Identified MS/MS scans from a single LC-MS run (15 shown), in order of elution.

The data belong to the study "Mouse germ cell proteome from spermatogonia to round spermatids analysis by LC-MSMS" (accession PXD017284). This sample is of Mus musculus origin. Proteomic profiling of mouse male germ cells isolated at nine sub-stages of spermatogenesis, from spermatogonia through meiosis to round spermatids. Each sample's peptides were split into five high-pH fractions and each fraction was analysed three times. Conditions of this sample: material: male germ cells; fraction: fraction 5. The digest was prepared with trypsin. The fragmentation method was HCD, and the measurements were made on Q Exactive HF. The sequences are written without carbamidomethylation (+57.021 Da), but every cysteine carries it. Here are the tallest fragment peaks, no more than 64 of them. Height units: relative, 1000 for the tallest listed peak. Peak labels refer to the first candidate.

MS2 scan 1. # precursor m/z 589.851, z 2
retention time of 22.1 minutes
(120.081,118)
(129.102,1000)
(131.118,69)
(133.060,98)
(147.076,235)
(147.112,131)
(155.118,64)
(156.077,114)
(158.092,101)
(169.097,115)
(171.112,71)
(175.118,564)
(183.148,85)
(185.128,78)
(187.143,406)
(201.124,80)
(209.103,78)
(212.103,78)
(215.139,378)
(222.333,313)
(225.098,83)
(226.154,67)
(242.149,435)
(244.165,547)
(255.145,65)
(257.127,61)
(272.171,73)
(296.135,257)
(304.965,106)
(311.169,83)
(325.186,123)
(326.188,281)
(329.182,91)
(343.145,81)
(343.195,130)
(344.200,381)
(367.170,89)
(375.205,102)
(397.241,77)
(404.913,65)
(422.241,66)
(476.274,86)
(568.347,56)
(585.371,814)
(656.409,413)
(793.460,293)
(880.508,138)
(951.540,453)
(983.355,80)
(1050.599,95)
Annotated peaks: {"175.118": "y1", "585.371": "y5", "656.409": "y6", "793.460": "y7", "397.241": "y7^2+", "880.508": "y8", "951.540": "y9", "476.274": "y9^2+", "1050.599": "y10", "158.092": "y1-17", "568.347": "y5-17", "296.135": "int ASH", "367.170": "int ASHA"}
Best match: KVASHAPSLLR
Match confidence: secure
Calculated monoisotopic mass: 1177.6931 Da; Matched intensity: 35%

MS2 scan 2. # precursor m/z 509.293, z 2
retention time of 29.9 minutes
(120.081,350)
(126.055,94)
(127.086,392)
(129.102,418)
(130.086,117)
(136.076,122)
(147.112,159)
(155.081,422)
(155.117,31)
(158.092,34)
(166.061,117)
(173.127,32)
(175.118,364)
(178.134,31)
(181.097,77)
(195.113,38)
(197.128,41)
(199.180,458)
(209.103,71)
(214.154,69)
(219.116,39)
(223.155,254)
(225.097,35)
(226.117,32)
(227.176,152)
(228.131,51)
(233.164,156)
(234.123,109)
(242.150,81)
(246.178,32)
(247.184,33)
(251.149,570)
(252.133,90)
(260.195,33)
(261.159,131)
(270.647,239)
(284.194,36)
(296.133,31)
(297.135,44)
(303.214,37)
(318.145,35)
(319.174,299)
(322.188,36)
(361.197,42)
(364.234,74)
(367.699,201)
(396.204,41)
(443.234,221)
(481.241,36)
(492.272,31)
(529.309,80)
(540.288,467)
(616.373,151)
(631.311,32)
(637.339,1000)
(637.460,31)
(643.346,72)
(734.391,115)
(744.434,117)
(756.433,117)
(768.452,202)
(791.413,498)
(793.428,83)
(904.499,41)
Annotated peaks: {"175.118": "y1", "443.234": "y5", "540.288": "y6", "270.647": "y6^2+", "637.339": "y7", "319.174": "y7^2+", "734.391": "y8", "367.699": "y8^2+", "791.413": "y9", "904.499": "y10", "227.176": "b2", "284.194": "b3", "158.092": "y1-17", "199.180": "a2", "127.086": "int GP-28", "155.081": "int GP", "195.113": "int PP", "252.133": "int GPP"}
Best match: LLGPPPPGGGR
Match confidence: secure
Calculated monoisotopic mass: 1016.5767 Da; Matched intensity: 53%

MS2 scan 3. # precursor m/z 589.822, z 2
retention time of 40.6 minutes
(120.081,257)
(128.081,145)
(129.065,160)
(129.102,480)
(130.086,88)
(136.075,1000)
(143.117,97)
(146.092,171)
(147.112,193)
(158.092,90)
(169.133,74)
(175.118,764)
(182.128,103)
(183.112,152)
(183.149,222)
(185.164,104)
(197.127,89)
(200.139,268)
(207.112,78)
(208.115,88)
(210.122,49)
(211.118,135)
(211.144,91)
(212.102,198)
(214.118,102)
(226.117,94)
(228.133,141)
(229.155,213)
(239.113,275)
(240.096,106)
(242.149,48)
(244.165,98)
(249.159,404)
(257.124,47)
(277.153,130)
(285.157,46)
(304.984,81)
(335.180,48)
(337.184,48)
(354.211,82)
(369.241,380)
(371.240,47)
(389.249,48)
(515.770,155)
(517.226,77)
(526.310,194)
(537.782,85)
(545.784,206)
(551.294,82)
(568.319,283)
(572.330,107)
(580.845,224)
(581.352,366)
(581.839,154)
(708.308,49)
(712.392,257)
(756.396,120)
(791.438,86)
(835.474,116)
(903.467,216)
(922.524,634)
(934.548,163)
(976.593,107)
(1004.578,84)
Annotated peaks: {"175.118": "y1", "389.249": "y3", "526.310": "y4", "712.392": "y5", "922.524": "y7", "257.124": "b2", "158.092": "y1-17", "371.240": "y3-18", "239.113": "b2-18", "240.096": "b2-17"}
Best match: QQPIWHTLR
Match confidence: secure
Calculated monoisotopic mass: 1177.6356 Da; Matched intensity: 22%

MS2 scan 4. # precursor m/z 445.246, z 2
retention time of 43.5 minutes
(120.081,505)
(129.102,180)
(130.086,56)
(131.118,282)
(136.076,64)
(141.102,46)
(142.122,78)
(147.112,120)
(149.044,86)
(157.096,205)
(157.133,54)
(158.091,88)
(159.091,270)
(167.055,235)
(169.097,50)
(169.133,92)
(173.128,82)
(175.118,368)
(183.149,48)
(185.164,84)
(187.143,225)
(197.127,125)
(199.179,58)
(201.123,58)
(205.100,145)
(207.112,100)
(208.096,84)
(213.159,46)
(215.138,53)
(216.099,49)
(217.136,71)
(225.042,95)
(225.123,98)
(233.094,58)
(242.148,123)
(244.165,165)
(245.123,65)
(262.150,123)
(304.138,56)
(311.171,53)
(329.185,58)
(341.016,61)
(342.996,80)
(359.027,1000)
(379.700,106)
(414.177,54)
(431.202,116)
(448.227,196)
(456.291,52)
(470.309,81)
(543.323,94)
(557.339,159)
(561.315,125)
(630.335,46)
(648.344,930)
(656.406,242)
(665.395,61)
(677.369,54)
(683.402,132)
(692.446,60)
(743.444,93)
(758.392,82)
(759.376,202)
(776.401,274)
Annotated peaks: {"175.118": "y1", "262.150": "y2", "448.227": "y3", "561.315": "y4", "648.344": "y5", "776.401": "y6", "242.148": "b2", "329.185": "b3", "158.091": "y1-17", "245.123": "y2-17", "431.202": "y3-17", "630.335": "y5-18", "758.392": "y6-18", "759.376": "y6-17", "379.700": "y6-18^2+", "225.123": "b2-17", "311.171": "b3-18", "159.091": "imm W"}
Best match: IQSIWSR
Match confidence: secure
Calculated monoisotopic mass: 888.4818 Da; Matched intensity: 36%

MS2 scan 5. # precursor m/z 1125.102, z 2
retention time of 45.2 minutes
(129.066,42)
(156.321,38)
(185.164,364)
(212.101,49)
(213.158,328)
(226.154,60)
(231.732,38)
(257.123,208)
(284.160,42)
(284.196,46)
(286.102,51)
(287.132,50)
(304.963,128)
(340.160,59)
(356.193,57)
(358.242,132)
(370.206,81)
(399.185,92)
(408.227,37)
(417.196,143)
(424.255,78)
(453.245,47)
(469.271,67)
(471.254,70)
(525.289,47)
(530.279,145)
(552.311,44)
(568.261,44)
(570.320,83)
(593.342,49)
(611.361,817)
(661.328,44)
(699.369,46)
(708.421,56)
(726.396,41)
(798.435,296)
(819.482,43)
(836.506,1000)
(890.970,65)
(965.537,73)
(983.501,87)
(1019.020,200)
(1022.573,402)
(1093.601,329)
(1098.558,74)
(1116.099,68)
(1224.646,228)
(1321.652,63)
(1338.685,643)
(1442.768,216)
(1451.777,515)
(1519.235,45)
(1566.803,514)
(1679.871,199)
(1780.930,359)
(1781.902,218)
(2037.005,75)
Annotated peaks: {"611.361": "y5", "836.506": "y7", "965.537": "y8", "1022.573": "y9", "1093.601": "y10", "1224.646": "y11", "1338.685": "y12", "1451.777": "y13", "726.396": "y13^2+", "1566.803": "y14", "1679.871": "y15", "1780.930": "y16", "890.970": "y16^2+", "983.501": "y18^2+", "1019.020": "y19^2+", "213.158": "b2", "284.196": "b3", "469.271": "b5", "570.320": "b6", "798.435": "b8", "226.154": "y2-18", "819.482": "y7-17", "1321.652": "y12-17", "661.328": "y12-17^2+", "552.311": "b6-18", "185.164": "a2", "1116.099": "parent-18^2+", "129.066": "int AG", "212.101": "int PN", "257.123": "int AGQ", "287.132": "int GQT", "370.206": "int LAGQ"}
Best match: VLAGQTLDINMAGEPKPNRPK
Match confidence: secure
Calculated monoisotopic mass: 2248.1998 Da; Matched intensity: 79%

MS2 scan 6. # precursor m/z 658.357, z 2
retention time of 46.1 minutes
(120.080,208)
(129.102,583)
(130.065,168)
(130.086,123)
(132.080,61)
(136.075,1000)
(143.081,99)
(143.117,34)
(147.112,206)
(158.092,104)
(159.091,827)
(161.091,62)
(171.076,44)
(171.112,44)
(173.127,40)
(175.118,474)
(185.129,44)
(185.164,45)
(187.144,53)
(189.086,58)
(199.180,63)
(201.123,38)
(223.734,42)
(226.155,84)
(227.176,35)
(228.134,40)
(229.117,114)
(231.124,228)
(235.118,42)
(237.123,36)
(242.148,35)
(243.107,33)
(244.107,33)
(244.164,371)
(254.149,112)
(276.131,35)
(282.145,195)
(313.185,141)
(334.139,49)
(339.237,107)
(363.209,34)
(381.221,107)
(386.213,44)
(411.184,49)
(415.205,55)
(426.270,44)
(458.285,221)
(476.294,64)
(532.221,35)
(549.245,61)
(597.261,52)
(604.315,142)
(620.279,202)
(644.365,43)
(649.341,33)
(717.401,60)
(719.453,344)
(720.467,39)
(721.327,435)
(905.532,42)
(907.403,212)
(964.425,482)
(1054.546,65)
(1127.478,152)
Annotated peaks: {"147.112": "y1", "244.164": "y2", "381.221": "y3", "719.453": "y6", "905.532": "y7", "282.145": "b3", "411.184": "b4", "597.261": "b5", "129.102": "y1-18", "130.086": "y1-17", "226.155": "y2-18", "363.209": "y3-18", "1054.546": "b9-18", "254.149": "a3", "339.237": "int PLK", "476.294": "int PLKH", "159.091": "imm W"}
Best match: [-17.0265]-QAVEWPLKHPK
Match confidence: secure
Calculated monoisotopic mass: 1314.7085 Da; Matched intensity: 37%

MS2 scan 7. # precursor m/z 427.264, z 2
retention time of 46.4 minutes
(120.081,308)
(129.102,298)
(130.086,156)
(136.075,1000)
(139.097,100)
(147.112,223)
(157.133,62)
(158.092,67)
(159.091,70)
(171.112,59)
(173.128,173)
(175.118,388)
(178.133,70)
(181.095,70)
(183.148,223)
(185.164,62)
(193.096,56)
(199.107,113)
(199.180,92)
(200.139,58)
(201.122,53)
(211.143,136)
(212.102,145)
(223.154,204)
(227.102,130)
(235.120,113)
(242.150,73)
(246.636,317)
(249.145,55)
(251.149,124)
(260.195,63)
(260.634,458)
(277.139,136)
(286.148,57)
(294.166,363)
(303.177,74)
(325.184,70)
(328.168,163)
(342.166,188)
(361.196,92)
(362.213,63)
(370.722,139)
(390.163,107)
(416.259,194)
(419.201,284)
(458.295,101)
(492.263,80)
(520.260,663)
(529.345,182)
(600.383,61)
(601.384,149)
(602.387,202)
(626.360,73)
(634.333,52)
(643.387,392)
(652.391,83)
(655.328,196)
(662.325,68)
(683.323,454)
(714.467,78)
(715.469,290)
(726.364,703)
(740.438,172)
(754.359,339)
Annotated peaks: {"175.118": "y1", "303.177": "y2", "416.259": "y3", "529.345": "y4", "643.387": "y5", "740.438": "y6", "370.722": "y6^2+", "211.143": "b2", "325.184": "b3", "158.092": "y1-17", "286.148": "y2-17", "626.360": "y5-17", "362.213": "y6-17^2+", "183.148": "a2"}
Best match: LPNILQR
Match confidence: secure
Calculated monoisotopic mass: 852.5181 Da; Matched intensity: 19%

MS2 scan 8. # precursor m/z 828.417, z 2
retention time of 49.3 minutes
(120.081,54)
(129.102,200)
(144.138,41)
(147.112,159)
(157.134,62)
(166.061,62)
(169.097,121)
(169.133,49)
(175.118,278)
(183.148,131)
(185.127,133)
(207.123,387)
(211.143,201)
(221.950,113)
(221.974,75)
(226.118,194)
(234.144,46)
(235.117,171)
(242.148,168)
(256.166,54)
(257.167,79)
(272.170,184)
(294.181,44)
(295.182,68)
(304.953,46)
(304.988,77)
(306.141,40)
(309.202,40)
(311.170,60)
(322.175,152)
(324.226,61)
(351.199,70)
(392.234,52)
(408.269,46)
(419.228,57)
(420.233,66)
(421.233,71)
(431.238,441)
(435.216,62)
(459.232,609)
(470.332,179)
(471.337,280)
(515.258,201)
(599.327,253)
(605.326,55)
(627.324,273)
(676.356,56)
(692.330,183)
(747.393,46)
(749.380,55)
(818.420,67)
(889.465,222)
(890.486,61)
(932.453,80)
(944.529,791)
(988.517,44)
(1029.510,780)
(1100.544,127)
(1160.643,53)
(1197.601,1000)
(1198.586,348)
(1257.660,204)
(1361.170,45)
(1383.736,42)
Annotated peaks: {"175.118": "y1", "932.453": "y8", "1029.510": "y9", "515.258": "y9^2+", "1100.544": "y10", "1197.601": "y11", "322.175": "b3", "459.232": "b4", "627.324": "b6", "294.181": "a3", "431.238": "a4", "599.327": "a6"}
Best match: [-17.0265]-QLPHPAPPLQASCTR
Match confidence: probable
Calculated monoisotopic mass: 1654.8250 Da; Matched intensity: 40%

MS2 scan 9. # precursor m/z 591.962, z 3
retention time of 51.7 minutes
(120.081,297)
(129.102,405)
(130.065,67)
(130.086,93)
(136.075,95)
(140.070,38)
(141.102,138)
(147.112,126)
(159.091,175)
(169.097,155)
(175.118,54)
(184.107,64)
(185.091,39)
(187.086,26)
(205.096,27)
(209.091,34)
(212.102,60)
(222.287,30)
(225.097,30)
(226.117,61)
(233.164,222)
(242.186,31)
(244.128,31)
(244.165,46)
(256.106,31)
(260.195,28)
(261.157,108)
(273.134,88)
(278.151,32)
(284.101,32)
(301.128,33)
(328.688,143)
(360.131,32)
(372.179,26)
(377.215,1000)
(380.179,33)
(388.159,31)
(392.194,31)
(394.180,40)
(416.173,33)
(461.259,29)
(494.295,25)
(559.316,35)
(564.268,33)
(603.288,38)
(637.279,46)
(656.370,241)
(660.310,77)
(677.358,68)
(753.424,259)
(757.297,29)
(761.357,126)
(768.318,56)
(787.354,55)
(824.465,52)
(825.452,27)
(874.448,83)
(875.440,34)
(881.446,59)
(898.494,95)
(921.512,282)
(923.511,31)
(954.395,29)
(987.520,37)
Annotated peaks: {"147.112": "y1", "261.157": "y3", "392.194": "y4", "603.288": "y6", "660.310": "y7", "761.357": "y8", "874.448": "y9", "987.520": "y10", "244.128": "b2", "787.354": "b6", "394.180": "b6^2+", "129.102": "y1-18", "130.086": "y1-17", "372.179": "y8-18^2+", "226.117": "b2-18", "360.131": "int NMGG", "416.173": "int MFH", "120.081": "imm F"}
Best match: DKQMFHIITGPNMGGK
Match confidence: secure
Calculated monoisotopic mass: 1772.8702 Da; Matched intensity: 29%

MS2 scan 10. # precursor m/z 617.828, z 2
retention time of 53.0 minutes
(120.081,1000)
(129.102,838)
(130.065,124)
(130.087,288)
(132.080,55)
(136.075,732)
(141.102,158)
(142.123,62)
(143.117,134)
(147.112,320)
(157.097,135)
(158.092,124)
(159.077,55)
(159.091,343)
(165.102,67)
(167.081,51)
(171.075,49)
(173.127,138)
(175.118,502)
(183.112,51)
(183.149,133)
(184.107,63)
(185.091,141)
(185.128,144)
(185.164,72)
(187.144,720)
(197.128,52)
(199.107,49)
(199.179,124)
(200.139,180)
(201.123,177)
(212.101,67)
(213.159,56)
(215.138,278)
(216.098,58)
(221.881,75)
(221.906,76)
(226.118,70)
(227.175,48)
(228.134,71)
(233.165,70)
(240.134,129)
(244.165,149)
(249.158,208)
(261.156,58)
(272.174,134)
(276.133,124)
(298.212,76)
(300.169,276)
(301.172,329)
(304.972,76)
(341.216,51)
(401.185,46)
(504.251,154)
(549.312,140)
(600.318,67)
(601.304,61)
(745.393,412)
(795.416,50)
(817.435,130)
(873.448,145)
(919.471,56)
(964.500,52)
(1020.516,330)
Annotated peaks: {"175.118": "y1", "504.251": "y4", "745.393": "y6", "873.448": "y7", "1020.516": "y8", "215.138": "b2", "158.092": "y1-17", "300.169": "y5-18^2+", "197.128": "b2-18", "187.144": "a2", "120.081": "imm F"}
Best match: TIFQQITNNR
Match confidence: secure
Calculated monoisotopic mass: 1233.6466 Da; Matched intensity: 36%

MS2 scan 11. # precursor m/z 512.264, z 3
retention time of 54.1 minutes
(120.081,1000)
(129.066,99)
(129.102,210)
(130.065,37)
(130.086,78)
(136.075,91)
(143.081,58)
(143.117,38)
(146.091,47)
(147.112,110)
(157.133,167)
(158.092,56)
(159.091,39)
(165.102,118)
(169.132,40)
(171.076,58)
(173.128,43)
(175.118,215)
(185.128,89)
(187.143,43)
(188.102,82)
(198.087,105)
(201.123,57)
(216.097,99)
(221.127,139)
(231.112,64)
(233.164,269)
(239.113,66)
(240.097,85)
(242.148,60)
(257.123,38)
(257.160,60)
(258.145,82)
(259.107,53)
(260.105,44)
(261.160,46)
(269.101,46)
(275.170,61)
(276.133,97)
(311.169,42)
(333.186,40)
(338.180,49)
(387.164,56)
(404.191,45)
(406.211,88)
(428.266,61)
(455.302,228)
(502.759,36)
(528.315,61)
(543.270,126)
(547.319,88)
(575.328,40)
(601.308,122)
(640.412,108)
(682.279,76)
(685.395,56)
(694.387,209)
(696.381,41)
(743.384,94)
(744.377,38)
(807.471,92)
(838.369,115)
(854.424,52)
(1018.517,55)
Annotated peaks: {"147.112": "y1", "275.170": "y2", "406.211": "y3", "543.270": "y4", "743.384": "y6", "1018.517": "y8", "261.160": "b2", "129.102": "y1-18", "130.086": "y1-17", "257.160": "y2-18", "258.145": "y2-17", "854.424": "y7-17", "233.164": "a2", "338.180": "int SIH", "404.191": "int FQQ", "120.081": "imm F"}
Best match: LFQQFQSIHMQK
Match confidence: secure
Calculated monoisotopic mass: 1533.7762 Da; Matched intensity: 39%

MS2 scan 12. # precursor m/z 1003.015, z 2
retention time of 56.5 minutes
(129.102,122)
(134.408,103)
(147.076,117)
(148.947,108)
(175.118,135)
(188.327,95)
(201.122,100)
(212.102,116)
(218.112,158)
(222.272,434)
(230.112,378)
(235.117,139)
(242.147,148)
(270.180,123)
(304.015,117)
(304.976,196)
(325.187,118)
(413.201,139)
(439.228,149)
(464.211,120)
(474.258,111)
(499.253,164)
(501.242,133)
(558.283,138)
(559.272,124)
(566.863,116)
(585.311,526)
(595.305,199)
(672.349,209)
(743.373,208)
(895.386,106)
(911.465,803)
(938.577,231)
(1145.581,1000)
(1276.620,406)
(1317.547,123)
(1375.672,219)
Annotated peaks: {"585.311": "y5", "743.373": "y7", "911.465": "y9", "1145.581": "y11", "1276.620": "y12", "1375.672": "y13", "230.112": "b2", "129.102": "y1-18", "212.102": "b2-18", "325.187": "b3-18", "413.201": "b4-17", "499.253": "b5-18", "201.122": "int LS", "235.117": "int PH"}
Best match: QTLSSIVMPHPASAPFGHK
Match confidence: probable
Calculated monoisotopic mass: 2004.0251 Da; Matched intensity: 56%

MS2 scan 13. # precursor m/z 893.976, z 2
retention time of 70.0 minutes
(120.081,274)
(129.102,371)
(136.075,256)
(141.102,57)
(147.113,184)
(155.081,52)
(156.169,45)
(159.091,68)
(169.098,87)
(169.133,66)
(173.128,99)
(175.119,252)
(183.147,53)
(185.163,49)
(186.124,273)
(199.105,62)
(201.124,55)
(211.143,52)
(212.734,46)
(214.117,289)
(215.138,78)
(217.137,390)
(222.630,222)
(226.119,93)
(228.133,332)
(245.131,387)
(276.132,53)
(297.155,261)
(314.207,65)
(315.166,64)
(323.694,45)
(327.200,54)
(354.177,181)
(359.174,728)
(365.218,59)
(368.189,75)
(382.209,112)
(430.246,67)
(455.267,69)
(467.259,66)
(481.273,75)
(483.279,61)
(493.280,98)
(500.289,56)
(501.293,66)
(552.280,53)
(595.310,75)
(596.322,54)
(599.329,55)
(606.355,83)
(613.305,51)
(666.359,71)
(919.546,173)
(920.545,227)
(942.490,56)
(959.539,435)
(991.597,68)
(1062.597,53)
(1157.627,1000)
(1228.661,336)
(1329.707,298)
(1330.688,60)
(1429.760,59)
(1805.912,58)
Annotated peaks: {"147.113": "y1", "365.218": "y3", "493.280": "y4", "606.355": "y5", "959.539": "y8", "1157.627": "y10", "1228.661": "y11", "1329.707": "y12", "245.131": "b2", "359.174": "b3", "129.102": "y1-18", "942.490": "y8-17", "613.305": "b6-17", "217.137": "a2", "141.102": "int AP-28", "169.098": "int AP", "173.128": "int VT-28", "186.124": "int NV-28", "199.105": "int PT", "201.124": "int VT", "214.117": "int NV", "226.119": "int PQ", "228.133": "int LN", "297.155": "int NVT-18", "315.166": "int NVT", "327.200": "int LNV", "354.177": "int PQQ", "467.259": "int PQQL", "552.280": "int PTPQQ", "666.359": "int PQQLQA", "120.081": "imm F"}
Best match: MLNVTAPTPQQLQAFK
Match confidence: secure
Calculated monoisotopic mass: 1785.9447 Da; Matched intensity: 70%

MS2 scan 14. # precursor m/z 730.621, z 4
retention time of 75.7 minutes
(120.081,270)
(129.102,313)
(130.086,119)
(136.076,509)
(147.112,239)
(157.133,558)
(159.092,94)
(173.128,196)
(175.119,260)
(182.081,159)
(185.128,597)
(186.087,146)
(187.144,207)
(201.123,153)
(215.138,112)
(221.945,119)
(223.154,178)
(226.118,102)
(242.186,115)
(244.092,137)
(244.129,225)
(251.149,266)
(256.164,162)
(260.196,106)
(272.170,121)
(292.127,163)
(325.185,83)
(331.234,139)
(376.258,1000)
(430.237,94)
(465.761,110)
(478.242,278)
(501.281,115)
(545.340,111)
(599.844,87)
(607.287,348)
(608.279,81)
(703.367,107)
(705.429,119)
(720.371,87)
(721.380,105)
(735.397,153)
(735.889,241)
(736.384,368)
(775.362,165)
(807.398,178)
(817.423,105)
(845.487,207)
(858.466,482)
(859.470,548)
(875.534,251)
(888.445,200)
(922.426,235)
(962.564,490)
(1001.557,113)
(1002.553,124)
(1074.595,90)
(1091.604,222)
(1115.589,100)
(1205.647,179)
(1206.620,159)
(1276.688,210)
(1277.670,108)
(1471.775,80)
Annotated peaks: {"175.119": "y1", "478.242": "y4", "607.287": "y5", "720.371": "y6", "807.398": "y7", "922.426": "y8", "251.149": "b2", "735.397": "b13^2+", "223.154": "a2"}
Best match: HLTTSITTLNHLHMLAGGVDSLEAMTR
Match confidence: probable
Calculated monoisotopic mass: 2918.4742 Da; Matched intensity: 15%

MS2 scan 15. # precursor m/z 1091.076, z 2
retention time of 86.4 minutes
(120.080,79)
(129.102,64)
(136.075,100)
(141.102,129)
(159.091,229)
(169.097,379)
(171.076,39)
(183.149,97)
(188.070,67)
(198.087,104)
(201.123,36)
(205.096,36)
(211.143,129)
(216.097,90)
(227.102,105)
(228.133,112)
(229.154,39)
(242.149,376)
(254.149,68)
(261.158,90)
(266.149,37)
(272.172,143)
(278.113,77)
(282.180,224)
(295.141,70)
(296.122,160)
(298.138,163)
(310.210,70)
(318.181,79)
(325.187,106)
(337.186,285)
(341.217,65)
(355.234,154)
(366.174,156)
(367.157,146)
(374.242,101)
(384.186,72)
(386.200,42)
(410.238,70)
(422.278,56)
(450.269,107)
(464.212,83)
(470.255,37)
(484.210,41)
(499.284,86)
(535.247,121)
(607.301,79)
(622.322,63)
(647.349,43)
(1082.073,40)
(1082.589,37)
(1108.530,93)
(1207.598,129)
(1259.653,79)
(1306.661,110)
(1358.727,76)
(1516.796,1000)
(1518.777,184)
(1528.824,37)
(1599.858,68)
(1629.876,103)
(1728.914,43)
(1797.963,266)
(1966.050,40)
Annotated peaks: {"272.172": "y2", "607.301": "y5", "1108.530": "y9", "1207.598": "y10", "1306.661": "y11", "1516.796": "y13", "1629.876": "y14", "1797.963": "y16", "1966.050": "y18", "216.097": "b2", "384.186": "b4", "198.087": "b2-18", "295.141": "b3-18", "296.122": "b3-17", "366.174": "b4-18", "367.157": "b4-17", "464.212": "b5-17", "535.247": "b6-17", "647.349": "b7-18", "1082.073": "parent-18^2+", "141.102": "int PA-28", "169.097": "int PA", "183.149": "int LP-28", "205.096": "int GF", "211.143": "int LP", "228.133": "int VQ", "242.149": "int QL", "266.149": "int PAP", "282.180": "int PAL", "310.210": "int PIV", "337.186": "int PAPA", "341.217": "int VQL", "450.269": "int PAPAL", "120.080": "imm F"}
Best match: QSPAPALPIVVQLMEMGFPR
Match confidence: probable
Calculated monoisotopic mass: 2180.1486 Da; Matched intensity: 68%